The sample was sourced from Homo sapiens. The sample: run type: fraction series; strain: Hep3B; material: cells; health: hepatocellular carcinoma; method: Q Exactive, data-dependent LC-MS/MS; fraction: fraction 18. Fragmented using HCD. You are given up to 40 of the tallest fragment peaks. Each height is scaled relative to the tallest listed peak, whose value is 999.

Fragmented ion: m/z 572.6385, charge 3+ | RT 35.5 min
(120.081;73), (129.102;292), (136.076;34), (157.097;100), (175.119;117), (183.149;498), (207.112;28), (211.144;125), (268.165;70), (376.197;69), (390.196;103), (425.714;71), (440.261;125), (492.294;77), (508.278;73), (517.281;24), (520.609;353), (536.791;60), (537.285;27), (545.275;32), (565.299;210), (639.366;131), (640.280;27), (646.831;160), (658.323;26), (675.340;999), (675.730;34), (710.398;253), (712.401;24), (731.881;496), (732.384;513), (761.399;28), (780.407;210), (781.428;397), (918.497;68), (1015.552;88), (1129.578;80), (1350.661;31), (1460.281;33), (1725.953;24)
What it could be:
* GVPLGYGGPHAAFFAVR (very strong, 99%)
Modifications: none | Elemental formula: C82H118N22O19 | Protein match: Glycine dehydrogenase (decarboxylating), mitochondrial (GLDC, P23378) | Location: 321-337 | Observed mass: 1714.894 Da | Residues whose order the peaks leave open: G1-V2, F14-V16
Identified fragments:
mz,ion
120.08,Imm-F
129.10,a2+
136.08,Imm-Y
157.10,b2+
175.12,y1+
183.15,internal PL-CO
211.14,internal PL
268.17,internal PLG
492.29,y4+
508.28,y9++
520.61,y15+++
536.79,y10++
545.28,internal PLGYGG
565.30,y11++
639.37,y5+
646.83,y12++
675.34,y13++
710.40,y6+
731.88,y14++
732.38,y14++ iso1
780.41,y15++
781.43,y7+
918.50,y8+
1015.55,y9+
1129.58,y11+